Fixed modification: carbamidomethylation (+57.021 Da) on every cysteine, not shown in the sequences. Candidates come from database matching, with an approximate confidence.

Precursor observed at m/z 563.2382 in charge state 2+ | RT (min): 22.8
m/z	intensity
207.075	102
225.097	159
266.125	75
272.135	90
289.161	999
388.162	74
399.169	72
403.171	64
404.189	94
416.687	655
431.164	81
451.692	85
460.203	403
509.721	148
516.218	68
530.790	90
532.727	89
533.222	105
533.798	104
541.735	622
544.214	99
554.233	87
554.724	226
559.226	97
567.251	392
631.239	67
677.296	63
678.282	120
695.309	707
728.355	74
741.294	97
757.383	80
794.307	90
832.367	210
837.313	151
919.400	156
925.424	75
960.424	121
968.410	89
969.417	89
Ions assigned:
m/z 207.075: b1
m/z 225.097: internal SH
m/z 266.125: internal HQ
m/z 272.135: y2-NH3
m/z 289.161: y2
m/z 403.171: a3
m/z 404.189: y3
m/z 416.687: y6^2+
m/z 431.164: b3
m/z 451.692: y7-NH3^2+
m/z 460.203: y7^2+
m/z 516.218: internal SHQY
m/z 544.214: internal HQYD
m/z 554.233: precursor-H2O^2+
m/z 554.724: precursor-NH3^2+
m/z 559.226: b4
m/z 567.251: y4
m/z 677.296: y5-H2O
m/z 678.282: y5-NH3
m/z 695.309: y5
m/z 832.367: y6
m/z 837.313: b6
m/z 919.400: y7
Proposed peptides:
- [Carbamyl]-YSHQYDNR	99%
Formula: C47H64N16O17
Calculated monoisotopic mass: 1124.4635 Da
Precursor error: -1.5 ppm
Source protein: Zinc finger FYVE domain-containing protein 1 (ZFYVE1, Q9HBF4)
Residues: 461-468

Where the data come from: Biological source: Homo sapiens. Recorded for this sample: strain: BT-474; material: cultured breast cancer cells; extract: full proteome, hydrophilic strong anion exchange fractionation; fraction: 15. The proteins underwent trypsin digestion. Ion dissociation was performed by HCD.